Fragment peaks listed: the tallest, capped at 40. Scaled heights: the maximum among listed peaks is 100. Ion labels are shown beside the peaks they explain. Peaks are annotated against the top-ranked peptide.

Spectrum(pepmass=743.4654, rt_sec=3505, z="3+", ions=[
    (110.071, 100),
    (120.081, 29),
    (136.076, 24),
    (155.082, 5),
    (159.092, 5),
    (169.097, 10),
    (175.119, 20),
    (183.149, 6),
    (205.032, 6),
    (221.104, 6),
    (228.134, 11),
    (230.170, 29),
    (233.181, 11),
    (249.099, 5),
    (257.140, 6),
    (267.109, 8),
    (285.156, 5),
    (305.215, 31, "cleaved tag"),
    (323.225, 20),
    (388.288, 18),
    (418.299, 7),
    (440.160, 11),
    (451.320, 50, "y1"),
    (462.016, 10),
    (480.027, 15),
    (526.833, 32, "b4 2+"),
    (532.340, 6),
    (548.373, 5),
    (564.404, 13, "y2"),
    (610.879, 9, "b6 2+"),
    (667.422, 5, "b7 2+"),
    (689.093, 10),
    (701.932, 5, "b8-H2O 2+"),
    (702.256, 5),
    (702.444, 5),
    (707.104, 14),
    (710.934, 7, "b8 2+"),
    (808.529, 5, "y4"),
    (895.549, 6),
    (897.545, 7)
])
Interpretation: [TMTpro]-K[TMTpro]SIDPALSMLIK[TMTpro]
Reliability: secure, 99%
Chemical formula: C83[13C]21H181N17[15N]6O26S
Precursor error: -2.3 ppm
Intensity explained: 27%
Backbone bonds with an ion: 6 of 11
Protein match: ESF1 homolog (ESF1, Q9H501)
Protein positions: 822-833
Protein's organism: Homo sapiens
Neutral mass: 2227.374 Da
Order not shown by the fragments: K1-D4, P5-A6, M9-L10

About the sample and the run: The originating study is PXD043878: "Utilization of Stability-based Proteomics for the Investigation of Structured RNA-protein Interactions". Species sampled: Homo sapiens. The sample: strain: LNCaP; material: nuclear lysate. The proteins had been digested by trypsin. Which instrument and fragmentation? Orbitrap Exploris 480 and HCD.